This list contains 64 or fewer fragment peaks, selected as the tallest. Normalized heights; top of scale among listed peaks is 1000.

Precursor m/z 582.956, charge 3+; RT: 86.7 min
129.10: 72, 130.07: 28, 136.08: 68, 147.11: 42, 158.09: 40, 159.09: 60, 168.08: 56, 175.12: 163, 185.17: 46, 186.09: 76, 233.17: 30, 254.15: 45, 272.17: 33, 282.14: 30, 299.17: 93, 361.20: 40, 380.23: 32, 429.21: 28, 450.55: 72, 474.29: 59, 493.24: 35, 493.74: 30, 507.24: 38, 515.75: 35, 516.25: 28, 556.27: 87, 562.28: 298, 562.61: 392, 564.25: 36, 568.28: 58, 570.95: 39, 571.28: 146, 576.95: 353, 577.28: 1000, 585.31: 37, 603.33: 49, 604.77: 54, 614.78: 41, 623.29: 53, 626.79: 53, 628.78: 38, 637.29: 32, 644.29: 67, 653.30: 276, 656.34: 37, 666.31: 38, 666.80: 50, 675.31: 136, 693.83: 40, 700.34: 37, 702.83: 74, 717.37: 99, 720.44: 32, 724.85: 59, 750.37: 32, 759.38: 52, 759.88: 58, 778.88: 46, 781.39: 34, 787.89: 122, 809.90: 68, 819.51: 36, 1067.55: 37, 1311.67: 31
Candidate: QGIVPPGLTENELWR with a calcium ion in place of two protons (+37.947 Da) (unlocalised) (prob. 0.90)
Protein's organism: Homo sapiens
Marked peaks:
158.09,a2
159.09,W immonium
168.08,b2-H2O
175.12,y1
186.09,b2
282.14,b3-NH3
299.17,b3
361.20,y2
380.23,b4-H2O
429.21,int(ELW)
474.29,y3
576.95,precursor-H2O^3
577.28,precursor-NH3^3
585.31,y4-H2O
603.33,y4
626.79,y10^2
666.31,y11-H2O^2
666.80,y11-NH3^2
675.31,y11^2
700.34,y5-NH3
717.37,y5
724.85,y12^2
781.39,y13^2
809.90,y14^2

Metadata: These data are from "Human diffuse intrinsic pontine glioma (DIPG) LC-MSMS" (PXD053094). Origin (species): Homo sapiens. The study examines how H3.3K27M oncohistones drive CREB5/ID1 expression to sustain stem-like states in diffuse intrinsic pontine glioma cells, and how CREB5 cooperates with BRG1. Flag-tag immunoprecipitation coupled with mass spectrometry was used to identify interaction partners of a Flag-tagged bait, compared with an empty-vector control. Sample details: material: anti-Flag immunoprecipitate from whole-cell lysate; extract: Flag affinity pull-down, SDS-PAGE gel bands. Digested with trypsin. MS2 spectra: HCD, acquired on Q Exactive HF.